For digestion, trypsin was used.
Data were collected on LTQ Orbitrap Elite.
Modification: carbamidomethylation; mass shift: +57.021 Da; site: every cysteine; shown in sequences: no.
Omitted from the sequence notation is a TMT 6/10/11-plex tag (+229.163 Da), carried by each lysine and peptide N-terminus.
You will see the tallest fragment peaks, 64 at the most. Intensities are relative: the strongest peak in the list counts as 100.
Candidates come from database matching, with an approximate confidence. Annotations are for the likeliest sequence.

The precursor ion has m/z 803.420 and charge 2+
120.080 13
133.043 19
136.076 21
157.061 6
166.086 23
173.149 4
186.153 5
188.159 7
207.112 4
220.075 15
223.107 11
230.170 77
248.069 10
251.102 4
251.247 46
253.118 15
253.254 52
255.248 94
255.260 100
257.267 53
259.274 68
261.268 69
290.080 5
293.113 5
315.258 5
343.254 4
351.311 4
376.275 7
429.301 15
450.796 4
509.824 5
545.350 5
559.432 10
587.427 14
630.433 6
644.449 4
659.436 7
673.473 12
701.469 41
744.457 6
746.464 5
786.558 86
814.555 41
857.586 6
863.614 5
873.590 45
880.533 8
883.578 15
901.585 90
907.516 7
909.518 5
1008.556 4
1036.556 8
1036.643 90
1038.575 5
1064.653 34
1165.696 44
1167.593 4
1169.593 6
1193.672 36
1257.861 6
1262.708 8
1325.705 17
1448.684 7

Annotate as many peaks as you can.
{"y1 +F": 166.086, "y2 +S": 253.118, "b1 +K": 587.427, "b2 +G": 644.449, "b3 +G": 701.469, "b4 +I": 814.555, "b5 +S": 901.585, "b6 +Y": 1064.653, "b5-H2O": 883.578, "a1": 559.432, "a3": 673.473, "a4": 786.558, "a5": 873.590, "imm F": 120.080, "imm C(cam)": 133.043, "imm Y": 136.076, "whole tag": 230.170}

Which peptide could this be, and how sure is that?
KGGISYECSF
Match confidence: almost certain
Other contenders: nothing close

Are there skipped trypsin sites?
Yes, 1: after K1.

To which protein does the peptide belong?
ZP domain-containing protein (MGAL_10B089244, A0A8B6GJD2), residues 285 to 294 (not unique: other genes encoding it, 1).